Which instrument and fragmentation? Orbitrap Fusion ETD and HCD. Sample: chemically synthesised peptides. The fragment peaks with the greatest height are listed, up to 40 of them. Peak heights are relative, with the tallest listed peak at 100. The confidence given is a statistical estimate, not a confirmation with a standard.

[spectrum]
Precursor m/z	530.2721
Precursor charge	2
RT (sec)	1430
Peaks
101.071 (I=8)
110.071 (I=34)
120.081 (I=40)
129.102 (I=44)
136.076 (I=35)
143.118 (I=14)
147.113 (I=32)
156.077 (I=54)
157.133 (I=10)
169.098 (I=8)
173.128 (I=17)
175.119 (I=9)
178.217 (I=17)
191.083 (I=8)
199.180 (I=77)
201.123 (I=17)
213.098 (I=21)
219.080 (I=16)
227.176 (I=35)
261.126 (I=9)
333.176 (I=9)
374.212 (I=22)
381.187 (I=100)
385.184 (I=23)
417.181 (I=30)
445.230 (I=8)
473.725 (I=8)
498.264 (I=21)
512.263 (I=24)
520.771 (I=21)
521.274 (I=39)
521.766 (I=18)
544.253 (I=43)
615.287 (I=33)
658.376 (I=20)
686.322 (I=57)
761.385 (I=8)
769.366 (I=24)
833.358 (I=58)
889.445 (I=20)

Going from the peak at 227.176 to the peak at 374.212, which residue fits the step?
The step is 147.036; methionine (M) with oxidation has residue mass 147.035 and matches it.

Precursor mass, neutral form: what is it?
1058.530 Da, where the mass equals 2 times (m/z − 1.00728).

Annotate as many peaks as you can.
156.077 y1 | 213.098 y2 | 381.187 y4 | 544.253 y5 | 615.287 y6 | 686.322 y7 | 833.358 y8 | 417.181 y8++ | 473.725 y9++ | 227.176 b2 | 374.212 b3 | 769.366 y8-CH4SO | 385.184 y8-CH4SO++ | 199.180 a2 | 498.264 precursor-CH4SO++ | 169.098 internal-PA | 191.083 internal-M[+15.9949]A-CO | 219.080 internal-M[+15.9949]A | 261.126 internal-IM[+15.9949] | 110.071 Imm-H | 136.076 Imm-Y

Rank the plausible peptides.
IIM[+15.9949]AAYPAGH
ID confidence: 90%
Close rivals: n/a

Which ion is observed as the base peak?
The ion at m/z 381.187 is y4, corresponding to the last 4 residues (PAGH), charge 1+.